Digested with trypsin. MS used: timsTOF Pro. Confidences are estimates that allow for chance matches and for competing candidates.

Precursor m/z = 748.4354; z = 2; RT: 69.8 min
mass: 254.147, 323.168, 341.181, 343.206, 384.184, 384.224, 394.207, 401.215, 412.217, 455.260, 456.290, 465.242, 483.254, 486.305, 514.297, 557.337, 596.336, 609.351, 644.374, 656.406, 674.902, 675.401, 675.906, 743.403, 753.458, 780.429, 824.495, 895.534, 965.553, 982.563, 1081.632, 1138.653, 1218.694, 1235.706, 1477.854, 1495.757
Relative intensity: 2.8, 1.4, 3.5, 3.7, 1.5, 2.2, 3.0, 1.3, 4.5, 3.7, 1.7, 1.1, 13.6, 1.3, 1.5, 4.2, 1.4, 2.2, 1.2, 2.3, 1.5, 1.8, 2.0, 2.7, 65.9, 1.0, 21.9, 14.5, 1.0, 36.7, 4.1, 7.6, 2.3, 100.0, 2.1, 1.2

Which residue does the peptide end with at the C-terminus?
It is arginine (R).

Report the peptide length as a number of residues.
15 residues long.

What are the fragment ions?
* 254.147 = int(PGV)
* 341.181 = int(PGVS)
* 343.206 = y(3)
* 412.217 = int(PGVSA)
* 456.290 = y(4)
* 483.254 = int(PGVSAA)
* 486.305 = a(5)
* 514.297 = b(5)
* 557.337 = y(5)
* 609.351 = y(13)-18^2+
* 656.406 = y(6)
* 674.902 = y(14)^2+
* 675.401 = y(14)^2+ isotope
* 675.906 = y(14)^2+ 2nd isotope
* 743.403 = b(8)
* 753.458 = y(7)
* 824.495 = y(8)
* 895.534 = y(9)
* 982.563 = y(10)
* 1081.632 = y(11)
* 1138.653 = y(12)
* 1235.706 = y(13)

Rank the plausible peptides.
1) FLPGVSAAPVTLPAR, 99%

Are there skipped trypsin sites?
No missed sites.

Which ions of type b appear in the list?
b5 and b8.

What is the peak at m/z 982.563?
The ion at m/z 982.563 is y(10), corresponding to the last 10 residues (SAAPVTLPAR), charge 1+.